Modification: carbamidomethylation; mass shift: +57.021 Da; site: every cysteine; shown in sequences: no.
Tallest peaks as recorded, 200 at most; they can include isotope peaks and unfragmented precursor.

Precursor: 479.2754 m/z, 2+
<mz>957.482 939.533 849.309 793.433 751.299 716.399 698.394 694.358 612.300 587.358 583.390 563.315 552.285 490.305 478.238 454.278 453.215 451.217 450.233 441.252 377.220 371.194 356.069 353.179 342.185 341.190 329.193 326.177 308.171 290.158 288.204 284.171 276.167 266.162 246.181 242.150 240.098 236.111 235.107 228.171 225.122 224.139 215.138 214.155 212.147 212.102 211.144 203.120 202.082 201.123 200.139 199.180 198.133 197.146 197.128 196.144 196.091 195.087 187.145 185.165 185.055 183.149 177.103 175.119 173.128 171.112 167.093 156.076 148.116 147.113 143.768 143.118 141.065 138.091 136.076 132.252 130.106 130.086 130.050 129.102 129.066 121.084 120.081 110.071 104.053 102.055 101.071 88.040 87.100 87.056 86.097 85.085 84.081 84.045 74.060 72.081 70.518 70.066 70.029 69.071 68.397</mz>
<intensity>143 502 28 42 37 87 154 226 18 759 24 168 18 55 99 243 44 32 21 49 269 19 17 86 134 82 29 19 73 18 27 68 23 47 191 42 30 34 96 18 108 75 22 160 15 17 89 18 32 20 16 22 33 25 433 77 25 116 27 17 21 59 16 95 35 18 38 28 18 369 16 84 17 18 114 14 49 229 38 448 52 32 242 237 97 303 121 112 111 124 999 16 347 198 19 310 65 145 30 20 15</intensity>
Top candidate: QLEPLMVK
Confidence: 99%
Calculated monoisotopic mass: 956.5365 Da; Mass error: -0.3 ppm; Matched intensity: 62%; Bonds covered: 6 of 7; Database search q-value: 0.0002; Neutral mass: 956.536 Da
Explained peaks:
ion	m/z
y1 +K	147.113
y2 +V	246.181
y3 +M	377.220
y4 +L	490.305
y5 +P	587.358
y6 +E	716.399
b2 +QL	242.150
b3 +E	371.194
y1-H2O	129.102
y1-NH3	130.086
y2-H2O	228.171
y6-H2O	698.394
b2-H2O	224.139
b2-NH3	225.122
b3-H2O	353.179
b4-H2O	450.233
b4-NH3	451.217
b5-H2O	563.315
b6-H2O	694.358
b7-H2O	793.433
a1	101.071
a2	214.155
PL-CO internal	183.149
PL internal	211.144
PLM internal	342.185
PLMV internal	441.252
immonium P	70.066
immonium V	72.081
immonium E-H2O	84.045
immonium K-NH3	84.081
immonium L/I	86.097
immonium E	102.055
immonium M	104.053
immonium K-NH3 iso1	85.085
immonium L/I iso1	87.100
y1-H2O iso1	130.106
y1 iso1	148.116
PL internal iso1	212.147

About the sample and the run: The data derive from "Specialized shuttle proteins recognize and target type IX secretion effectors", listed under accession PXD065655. The sample was taken from Flavobacterium johnsoniae. Experimental condition: strain: CJ1827 (streptomycin-resistant derivative of ATCC 17061); material: cell lysate; medium: Casitone Yeast Extract (CYE); extract: anti-GFP co-immunoprecipitation after DSSO cross-linking. Enzymatic digestion was performed using trypsin. Instrument = Q Exactive Plus. Processing: isotope clusters collapsed and converted to charge 1; other peaks left as measured.